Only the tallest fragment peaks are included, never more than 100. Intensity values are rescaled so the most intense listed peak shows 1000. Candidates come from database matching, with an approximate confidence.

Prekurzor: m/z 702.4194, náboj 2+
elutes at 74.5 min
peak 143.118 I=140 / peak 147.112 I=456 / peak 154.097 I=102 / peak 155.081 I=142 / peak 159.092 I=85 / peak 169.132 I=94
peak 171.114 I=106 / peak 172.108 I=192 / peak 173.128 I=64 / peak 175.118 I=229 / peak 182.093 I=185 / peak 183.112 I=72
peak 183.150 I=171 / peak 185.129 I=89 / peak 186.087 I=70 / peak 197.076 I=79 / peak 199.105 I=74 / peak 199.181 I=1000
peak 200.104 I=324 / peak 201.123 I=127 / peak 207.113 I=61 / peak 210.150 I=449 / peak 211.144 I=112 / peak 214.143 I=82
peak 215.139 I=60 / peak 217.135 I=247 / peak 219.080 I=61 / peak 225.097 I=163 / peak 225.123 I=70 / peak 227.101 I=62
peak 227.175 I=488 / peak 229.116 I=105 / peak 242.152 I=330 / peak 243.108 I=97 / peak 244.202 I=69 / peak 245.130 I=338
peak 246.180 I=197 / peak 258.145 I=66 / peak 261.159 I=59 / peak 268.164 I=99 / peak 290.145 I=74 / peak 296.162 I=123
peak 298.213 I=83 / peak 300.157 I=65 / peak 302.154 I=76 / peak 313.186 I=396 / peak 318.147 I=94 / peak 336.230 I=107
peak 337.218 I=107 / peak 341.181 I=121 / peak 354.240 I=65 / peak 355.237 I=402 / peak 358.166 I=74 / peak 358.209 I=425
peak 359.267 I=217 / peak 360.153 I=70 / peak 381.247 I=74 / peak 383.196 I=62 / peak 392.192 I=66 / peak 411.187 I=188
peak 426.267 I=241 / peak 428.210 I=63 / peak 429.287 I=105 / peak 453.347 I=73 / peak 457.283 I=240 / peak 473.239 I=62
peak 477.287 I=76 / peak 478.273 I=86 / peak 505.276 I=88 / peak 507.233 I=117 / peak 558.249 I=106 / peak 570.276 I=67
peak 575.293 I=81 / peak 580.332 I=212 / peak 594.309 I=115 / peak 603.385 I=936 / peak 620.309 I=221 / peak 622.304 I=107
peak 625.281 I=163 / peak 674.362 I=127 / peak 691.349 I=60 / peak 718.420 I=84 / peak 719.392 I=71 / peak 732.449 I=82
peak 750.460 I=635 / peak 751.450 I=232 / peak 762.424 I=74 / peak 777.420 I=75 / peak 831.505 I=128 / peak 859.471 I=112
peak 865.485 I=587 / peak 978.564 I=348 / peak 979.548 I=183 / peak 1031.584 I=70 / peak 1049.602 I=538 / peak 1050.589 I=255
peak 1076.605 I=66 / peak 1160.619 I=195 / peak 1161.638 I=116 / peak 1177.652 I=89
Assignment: ILQAIDFPFLVK
Conf.: 0.99
Chemical formula: C70H110N14O16
Intensity explained: 47%
Bonds covered: 9 of 11
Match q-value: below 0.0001
Taxon: Homo sapiens
Stretches of unproven order: P8-F9
Fragment annotation: [(147.112, "y1"), (246.180, "y2"), (359.267, "y3"), (603.385, "y5"), (750.460, "y6"), (865.485, "y7"), (978.564, "y8"), (1049.602, "y9"), (1177.652, "y10"), (227.175, "b2"), (355.237, "b3"), (426.267, "b4"), (1031.584, "y9-H2O"), (1160.619, "y10-NH3"), (580.332, "y10-H2O(2+)"), (337.218, "b3-H2O"), (199.181, "a2"), (300.157, "int(AID)"), (313.186, "int(LQA)"), (358.209, "int(PFL)"), (360.153, "int(DFP)"), (428.210, "int(QAID)"), (457.283, "int(PFLV)"), (473.239, "int(IDFP)"), (505.276, "int(FPFL)")]

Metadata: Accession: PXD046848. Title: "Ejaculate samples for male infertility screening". Source organism: Homo sapiens. Sample details: material: whole ejaculate; clinical group: healthy normozoospermic fertile. Protein digestion was performed with trypsin. What were the spectra measured on? Q Exactive HF.